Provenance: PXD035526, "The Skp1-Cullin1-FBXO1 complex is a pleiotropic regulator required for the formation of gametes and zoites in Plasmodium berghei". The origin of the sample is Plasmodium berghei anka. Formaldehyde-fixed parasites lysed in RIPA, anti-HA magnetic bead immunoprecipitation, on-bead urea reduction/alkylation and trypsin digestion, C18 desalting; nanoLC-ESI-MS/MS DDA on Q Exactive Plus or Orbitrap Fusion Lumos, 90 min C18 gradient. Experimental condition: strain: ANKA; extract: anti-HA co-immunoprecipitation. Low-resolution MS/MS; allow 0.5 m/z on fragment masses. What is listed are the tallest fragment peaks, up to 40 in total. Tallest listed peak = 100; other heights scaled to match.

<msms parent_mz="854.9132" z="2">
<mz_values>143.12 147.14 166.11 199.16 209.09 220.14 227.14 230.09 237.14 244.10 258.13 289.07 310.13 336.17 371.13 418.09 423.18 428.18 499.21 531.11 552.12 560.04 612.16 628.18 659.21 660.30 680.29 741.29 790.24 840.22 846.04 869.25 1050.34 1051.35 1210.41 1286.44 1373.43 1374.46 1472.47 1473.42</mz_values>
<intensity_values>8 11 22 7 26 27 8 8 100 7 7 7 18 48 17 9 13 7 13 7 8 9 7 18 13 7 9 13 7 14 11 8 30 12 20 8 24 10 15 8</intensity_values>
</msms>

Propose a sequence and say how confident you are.
VHVYC[Carbamidomethyl]PLC[Carbamidomethyl]QEIYK, confident

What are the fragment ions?
147.14 (y1), 209.09 (a2), 237.14 (b2), 310.13 (y2), 336.17 (b3), 423.18 (y3), 499.21 (b4), 552.12 (y4), 659.21 (b5), 680.29 (y5), 840.22 (y6), 846.04 (parent-H2O(2+)), 869.25 (b7), 1050.34 (y8), 1051.35 (y8 isotope), 1210.41 (y9), 1286.44 (b10), 1373.43 (y10), 1374.46 (y10 isotope), 1472.47 (y11), 1473.42 (y11 isotope)